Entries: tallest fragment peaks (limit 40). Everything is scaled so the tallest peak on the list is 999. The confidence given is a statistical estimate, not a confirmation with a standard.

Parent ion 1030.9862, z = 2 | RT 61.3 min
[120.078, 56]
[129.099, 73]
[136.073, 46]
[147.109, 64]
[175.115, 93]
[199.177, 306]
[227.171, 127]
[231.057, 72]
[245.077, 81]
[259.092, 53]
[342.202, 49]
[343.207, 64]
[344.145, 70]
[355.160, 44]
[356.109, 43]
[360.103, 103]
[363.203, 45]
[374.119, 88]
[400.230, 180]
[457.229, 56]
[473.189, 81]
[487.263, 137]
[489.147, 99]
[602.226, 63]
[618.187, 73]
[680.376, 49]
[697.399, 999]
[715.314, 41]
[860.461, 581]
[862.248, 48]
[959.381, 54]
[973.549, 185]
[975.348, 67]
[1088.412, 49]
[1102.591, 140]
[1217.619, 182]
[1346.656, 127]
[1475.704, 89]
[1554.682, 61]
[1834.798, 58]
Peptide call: IIDDEEEDEIYPLSGPAR (0.99)
PTMs: none
Formula: C89H137N21O35
Error: -0.4 ppm
Share of listed intensity explained: 74%
Bonds covered: 13 of 17
Source protein: RE31520p (Dmel\CG9667, Q9VHV6)
Observed mass: 2059.958 Da
Peak annotations: 245.077 -> internal DE, 259.092 -> internal EE, 342.202 -> b3, 343.207 -> y3, 344.145 -> internal IDD, 356.109 -> internal DEE-H2O, 360.103 -> internal DDE, 374.119 -> internal DEE, 400.230 -> y4, 457.229 -> b4, 473.189 -> internal IDDE, 487.263 -> y5, 489.147 -> internal DDEE, 680.376 -> y7-NH3, 697.399 -> y7, 715.314 -> b6, 860.461 -> y8, 959.381 -> b8, 973.549 -> y9, 1102.591 -> y10, 1217.619 -> y11, 1346.656 -> y12, 1475.704 -> y13, 1834.798 -> y16

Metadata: Organism(s): Drosophila melanogaster. Proteolysis: trypsin. Fragmentation was carried out by HCD, with Q Exactive as the instrument.